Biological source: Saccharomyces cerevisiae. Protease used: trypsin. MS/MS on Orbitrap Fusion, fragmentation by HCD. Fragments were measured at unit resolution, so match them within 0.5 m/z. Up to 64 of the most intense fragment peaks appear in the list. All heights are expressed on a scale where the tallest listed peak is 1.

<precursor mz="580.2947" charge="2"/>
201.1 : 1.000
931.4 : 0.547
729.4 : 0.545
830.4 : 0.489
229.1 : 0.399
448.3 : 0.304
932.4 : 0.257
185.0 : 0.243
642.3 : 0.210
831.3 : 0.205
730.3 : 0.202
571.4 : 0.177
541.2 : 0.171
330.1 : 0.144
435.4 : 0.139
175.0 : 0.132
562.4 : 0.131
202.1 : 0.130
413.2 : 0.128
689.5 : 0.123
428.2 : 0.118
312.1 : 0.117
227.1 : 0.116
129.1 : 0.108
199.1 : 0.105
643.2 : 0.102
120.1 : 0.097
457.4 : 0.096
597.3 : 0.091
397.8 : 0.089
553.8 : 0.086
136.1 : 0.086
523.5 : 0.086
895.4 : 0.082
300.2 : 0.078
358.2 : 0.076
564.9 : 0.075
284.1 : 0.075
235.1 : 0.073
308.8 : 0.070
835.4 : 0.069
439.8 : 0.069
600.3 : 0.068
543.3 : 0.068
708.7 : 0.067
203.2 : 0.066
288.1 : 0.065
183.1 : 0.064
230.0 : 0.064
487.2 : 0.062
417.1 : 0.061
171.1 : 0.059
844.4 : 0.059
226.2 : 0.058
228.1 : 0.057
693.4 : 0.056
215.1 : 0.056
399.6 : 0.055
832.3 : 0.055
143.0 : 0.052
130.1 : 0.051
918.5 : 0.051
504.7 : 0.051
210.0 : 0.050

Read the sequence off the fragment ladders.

The neutral mass is 1158.575 Da for the 2+ precursor at m/z 580.2947.

Beginning at water plus a proton (19.018), read the y ions from the C-terminus:
y? 185.0: +166.0 = a gap, left open
y? 300.2: +115.2 = D
y? 428.2: +128.0 = K/Q
y? 541.2: +113.0 = L/I
y? 642.3: +101.1 = T
y? 729.4: +87.1 = S
y? 830.4: +101.0 = T
y? 931.4: +101.0 = T
Taking the last y ion from MH+ leaves 228.2 = a gap that fits D + L/I, or E + V, or M + P, or N + N (order open)

b ions, from the N-terminus, starting at a proton (1.007):
b2 229.1: +228.1 = a gap that fits D + L/I, or E + V, or M + P, or N + N (order open)
b3 330.1: +101.0 = T

The steps fix (228.1 Da)TTSTL(K/Q)D(166.0 Da), where a mass stands for residues that they leave open. L is written for L/I.

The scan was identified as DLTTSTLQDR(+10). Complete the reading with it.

228.1 = DL (calculated 228.111)
166.0 = R(+10) (calculated 166.109)
Calculated mass 1158.576 Da; observed 1158.575 Da.

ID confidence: near certain, 99%
Identified fragments:
y1: 185.0
a2: 201.1
b2: 229.1
y2: 300.2
b3-H2O: 312.1
b3: 330.1
b4-H2O: 413.2
y3: 428.2
y4: 541.2
p-H2O++: 571.4
y5: 642.3
y5 isotope: 643.2
y6: 729.4
y6 isotope: 730.3
y7: 830.4
y7 isotope: 831.3
y8: 931.4
y8 isotope: 932.4